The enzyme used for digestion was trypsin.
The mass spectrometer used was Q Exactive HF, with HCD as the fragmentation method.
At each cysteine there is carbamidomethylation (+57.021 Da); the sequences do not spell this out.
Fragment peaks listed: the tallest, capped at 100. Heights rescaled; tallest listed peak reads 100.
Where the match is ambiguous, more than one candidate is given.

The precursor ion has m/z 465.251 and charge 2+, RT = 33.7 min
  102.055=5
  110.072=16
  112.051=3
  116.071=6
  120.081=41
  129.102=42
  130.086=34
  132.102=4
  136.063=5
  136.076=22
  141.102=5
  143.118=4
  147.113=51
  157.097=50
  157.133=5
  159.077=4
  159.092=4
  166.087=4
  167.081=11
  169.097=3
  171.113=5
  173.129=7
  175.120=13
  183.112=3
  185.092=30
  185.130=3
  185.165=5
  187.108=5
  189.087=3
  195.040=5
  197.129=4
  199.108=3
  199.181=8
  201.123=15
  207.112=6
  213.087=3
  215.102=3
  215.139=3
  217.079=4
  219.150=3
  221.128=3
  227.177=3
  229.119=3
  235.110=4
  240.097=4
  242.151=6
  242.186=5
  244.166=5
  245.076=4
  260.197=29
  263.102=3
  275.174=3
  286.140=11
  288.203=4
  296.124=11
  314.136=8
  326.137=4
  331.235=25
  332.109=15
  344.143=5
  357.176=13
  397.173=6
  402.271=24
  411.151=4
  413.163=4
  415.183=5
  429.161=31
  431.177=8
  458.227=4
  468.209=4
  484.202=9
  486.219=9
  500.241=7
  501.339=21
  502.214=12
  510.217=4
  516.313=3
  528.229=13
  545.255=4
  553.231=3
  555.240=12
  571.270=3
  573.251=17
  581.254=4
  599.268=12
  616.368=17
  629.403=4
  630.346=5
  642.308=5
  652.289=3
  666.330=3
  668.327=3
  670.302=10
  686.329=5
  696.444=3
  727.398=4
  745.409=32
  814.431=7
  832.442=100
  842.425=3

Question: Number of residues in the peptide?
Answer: 9 residues.

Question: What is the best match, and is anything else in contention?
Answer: PSEDVAALK
ID confidence: 99%

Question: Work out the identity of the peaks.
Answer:
102.055 → Imm-E
129.102 → y1-H2O
130.086 → y1-NH3
143.118 → int VA-CO
147.113 → y1
157.097 → a2
157.133 → int AL-CO
167.081 → b2-H2O
171.113 → int VA
185.092 → b2
185.130 → int AL
187.108 → int DV-CO
215.102 → int DV
242.151 → int VAA
242.186 → y2-H2O
245.076 → int ED
260.197 → y2
286.140 → a3
296.124 → b3-H2O
314.136 → b3
326.137 → int EDV-H2O
331.235 → y3
332.109 → int SED
344.143 → int EDV
357.176 → int DVAA
402.271 → y4
411.151 → b4-H2O
415.183 → int EDVA
429.161 → b4
431.177 → int SEDV
501.339 → y5
510.217 → b5-H2O
528.229 → b5
571.270 → a6
581.254 → b6-H2O
599.268 → b6
616.368 → y6
642.308 → a7
652.289 → b7-H2O
670.302 → b7
727.398 → y7-H2O
745.409 → y7
814.431 → y8-H2O
832.442 → y8

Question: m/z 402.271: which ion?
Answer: Ion: y4. m/z: 402.271. Corresponds to the last 4 residues (AALK), charge 1+.

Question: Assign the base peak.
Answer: m/z 832.442, ion y8, the last 8 residues (SEDVAALK), charge 1+.

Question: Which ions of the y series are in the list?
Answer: y1, y2, y3, y4, y5, y6, y7 and y8.

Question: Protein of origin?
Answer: Large ribosomal subunit protein eL6A (RPL6A, Q02326), residues 11 to 19.